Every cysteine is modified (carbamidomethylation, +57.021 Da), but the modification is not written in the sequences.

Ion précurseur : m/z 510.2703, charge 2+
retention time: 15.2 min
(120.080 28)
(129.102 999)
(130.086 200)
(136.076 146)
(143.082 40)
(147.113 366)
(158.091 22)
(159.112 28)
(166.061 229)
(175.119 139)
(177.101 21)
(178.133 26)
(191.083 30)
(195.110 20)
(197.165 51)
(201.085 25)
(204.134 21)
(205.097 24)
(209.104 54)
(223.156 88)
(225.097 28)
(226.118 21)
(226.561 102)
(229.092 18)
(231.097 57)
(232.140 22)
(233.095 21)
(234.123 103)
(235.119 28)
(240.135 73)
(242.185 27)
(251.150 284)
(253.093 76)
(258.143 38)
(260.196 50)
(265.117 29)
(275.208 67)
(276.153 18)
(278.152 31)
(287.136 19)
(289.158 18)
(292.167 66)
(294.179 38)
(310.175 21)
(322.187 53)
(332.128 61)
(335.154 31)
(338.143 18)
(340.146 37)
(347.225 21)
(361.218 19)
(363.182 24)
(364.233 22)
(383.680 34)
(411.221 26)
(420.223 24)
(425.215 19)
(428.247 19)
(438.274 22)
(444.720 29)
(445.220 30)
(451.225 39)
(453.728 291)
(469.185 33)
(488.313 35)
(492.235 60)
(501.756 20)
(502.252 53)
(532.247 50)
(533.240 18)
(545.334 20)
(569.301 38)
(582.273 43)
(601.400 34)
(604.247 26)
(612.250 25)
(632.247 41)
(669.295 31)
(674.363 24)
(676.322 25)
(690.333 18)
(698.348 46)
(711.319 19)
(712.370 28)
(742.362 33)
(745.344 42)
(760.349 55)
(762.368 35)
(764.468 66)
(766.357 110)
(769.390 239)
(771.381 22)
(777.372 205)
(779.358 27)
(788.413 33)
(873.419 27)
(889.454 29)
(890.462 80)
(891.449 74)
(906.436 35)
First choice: IHAEMYKK 99%
Precursor mass error: -0.9 ppm
Bonds covered: 7 of 7
Protein's organism: Fervidobacterium pennivorans
Order not fixed by the main ion series: none
Peaks accounted for: 129.102 y1-H2O | 130.086 y1-NH3 | 136.076 imm(Y) | 147.113 y1 | 223.156 a2 | 226.118 b4++ | 251.150 b2 | 275.208 y2 | 322.187 b3 | 332.128 int(AEM) | 338.143 int(HAE) | 438.274 y3 | 444.720 y7-H2O++ | 445.220 y7-NH3++ | 451.225 b4 | 453.728 y7++ | 469.185 int(HAEM) | 501.756 p-NH3++ | 569.301 y4 | 582.273 b5 | 698.348 y5 | 745.344 b6 | 769.390 y6 | 873.419 b7 | 906.436 y7

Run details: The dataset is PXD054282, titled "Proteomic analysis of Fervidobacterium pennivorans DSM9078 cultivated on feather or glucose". Sample organism: Fervidobacterium pennivorans DSM 9078. Experimental condition: strain: DSM 9078; genome: CP003260. The digestion used trypsin. For these measurements the instrument was Orbitrap Exploris 480.